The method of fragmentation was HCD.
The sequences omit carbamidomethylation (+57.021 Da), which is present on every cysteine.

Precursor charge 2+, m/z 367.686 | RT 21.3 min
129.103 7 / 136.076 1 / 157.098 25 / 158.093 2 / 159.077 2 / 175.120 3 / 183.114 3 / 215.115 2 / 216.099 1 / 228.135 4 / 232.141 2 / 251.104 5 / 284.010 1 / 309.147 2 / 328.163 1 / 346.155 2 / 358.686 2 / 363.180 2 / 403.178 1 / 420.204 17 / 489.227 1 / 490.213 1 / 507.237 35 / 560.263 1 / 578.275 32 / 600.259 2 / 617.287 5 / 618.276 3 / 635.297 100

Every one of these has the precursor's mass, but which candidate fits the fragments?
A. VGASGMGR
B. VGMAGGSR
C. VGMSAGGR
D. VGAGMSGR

A, VGASGMGR.

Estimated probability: 99%
Matched peaks: 129.103 a2 | 157.098 b2 | 158.093 y1-NH3 | 159.077 int(AS) | 175.120 y1 | 215.115 y2-NH3 | 216.099 int(GAS) | 228.135 b3 | 232.141 y2 | 309.147 y7-H2O++ | 346.155 y3-NH3 | 363.180 y3 | 403.178 y4-NH3 | 420.204 y4 | 489.227 y5-H2O | 490.213 y5-NH3 | 507.237 y5 | 560.263 y6-H2O | 578.275 y6 | 617.287 y7-H2O | 635.297 y7